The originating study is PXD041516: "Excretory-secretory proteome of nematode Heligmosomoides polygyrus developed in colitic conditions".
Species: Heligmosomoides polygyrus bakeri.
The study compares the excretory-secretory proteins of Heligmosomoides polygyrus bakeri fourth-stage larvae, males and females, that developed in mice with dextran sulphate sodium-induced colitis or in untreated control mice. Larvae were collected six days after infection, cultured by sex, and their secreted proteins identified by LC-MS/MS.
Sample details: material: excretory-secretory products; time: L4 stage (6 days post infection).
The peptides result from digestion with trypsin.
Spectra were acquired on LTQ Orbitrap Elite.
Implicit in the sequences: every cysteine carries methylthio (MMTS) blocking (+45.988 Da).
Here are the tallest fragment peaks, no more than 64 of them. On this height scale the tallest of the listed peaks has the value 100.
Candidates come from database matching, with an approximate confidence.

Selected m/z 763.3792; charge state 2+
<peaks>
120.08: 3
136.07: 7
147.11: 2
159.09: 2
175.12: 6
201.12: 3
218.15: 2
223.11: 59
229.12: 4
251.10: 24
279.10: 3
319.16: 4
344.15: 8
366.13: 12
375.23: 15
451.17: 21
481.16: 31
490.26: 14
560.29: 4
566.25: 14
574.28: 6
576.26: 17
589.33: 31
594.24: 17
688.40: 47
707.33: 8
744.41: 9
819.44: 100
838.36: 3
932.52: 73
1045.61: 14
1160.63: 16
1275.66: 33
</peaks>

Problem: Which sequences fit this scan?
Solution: SYDDLLMVVDSIR
How sure: very strong, 99%

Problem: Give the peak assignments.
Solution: {"819.44": "y7", "932.52": "y8", "223.11": "a2", "688.40": "y6", "1275.66": "y11", "481.16": "b4", "589.33": "y5", "594.24": "b5", "1160.63": "y10", "375.23": "y3", "566.25": "a5", "490.26": "y4", "1045.61": "y9", "366.13": "b3", "344.15": "int(DDL)", "707.33": "b6", "136.07": "imm Y", "175.12": "y1", "229.12": "int(DL)", "201.12": "int(SI)", "279.10": "int(YD)", "838.36": "b7"}

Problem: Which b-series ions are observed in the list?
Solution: b3, b4, b5, b6 and b7.

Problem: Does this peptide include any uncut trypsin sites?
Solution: Zero missed sites.

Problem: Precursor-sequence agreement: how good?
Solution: The m/z should be 763.3820 in theory, so the error is -3.6 ppm.